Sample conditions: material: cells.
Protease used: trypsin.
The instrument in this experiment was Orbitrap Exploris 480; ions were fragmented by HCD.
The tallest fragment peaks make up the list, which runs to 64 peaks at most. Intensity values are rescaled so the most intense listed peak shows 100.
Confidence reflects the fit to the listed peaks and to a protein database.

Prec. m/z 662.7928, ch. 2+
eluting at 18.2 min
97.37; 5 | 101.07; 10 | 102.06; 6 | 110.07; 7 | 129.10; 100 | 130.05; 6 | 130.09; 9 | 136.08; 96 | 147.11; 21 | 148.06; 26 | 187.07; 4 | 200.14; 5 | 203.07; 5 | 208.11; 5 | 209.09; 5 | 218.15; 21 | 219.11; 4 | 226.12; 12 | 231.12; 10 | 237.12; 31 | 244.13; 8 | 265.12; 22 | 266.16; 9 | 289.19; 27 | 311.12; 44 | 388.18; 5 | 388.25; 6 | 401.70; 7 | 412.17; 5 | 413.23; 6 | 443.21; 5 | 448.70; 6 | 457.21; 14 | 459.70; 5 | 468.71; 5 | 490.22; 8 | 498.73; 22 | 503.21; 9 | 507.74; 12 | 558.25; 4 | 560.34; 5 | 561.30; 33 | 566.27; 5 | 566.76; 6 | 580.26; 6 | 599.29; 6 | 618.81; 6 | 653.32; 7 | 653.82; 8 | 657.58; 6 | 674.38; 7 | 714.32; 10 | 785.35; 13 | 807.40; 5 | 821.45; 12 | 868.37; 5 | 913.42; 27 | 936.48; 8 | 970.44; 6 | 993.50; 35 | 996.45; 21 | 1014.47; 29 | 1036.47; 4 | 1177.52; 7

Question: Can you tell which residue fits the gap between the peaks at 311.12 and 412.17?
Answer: Taking the difference yields 101.05, in agreement with threonine (T), residue mass 101.05.

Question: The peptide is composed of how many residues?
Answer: 11 amino acid residues.

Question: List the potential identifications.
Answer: KHFGEDAQTYE (99%)

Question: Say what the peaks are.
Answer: 101.07 [Imm-Q] | 102.06 [Imm-E] | 110.07 [Imm-H] | 130.05 [y1-H2O] | 136.08 [Imm-Y] | 148.06 [y1] | 187.07 [internal GE] | 237.12 [internal TY-CO] | 265.12 [internal TY] | 266.16 [b2] | 311.12 [y2] | 412.17 [y3] | 413.23 [b3] | 448.70 [b8-NH3++] | 457.21 [b8++] | 498.73 [b9-H2O++] | 507.74 [b9++] | 580.26 [b10-H2O++] | 599.29 [b5] | 714.32 [b6] | 785.35 [b7] | 913.42 [b8] | 996.45 [b9-H2O] | 1014.47 [b9] | 1177.52 [b10]

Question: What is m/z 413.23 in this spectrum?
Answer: The peak at m/z 413.23 belongs to b3, i.e. the first 3 residues (KHF), charge 1+.

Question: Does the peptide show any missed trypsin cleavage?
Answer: The enzyme failed to cut after K1, giving a count of 1.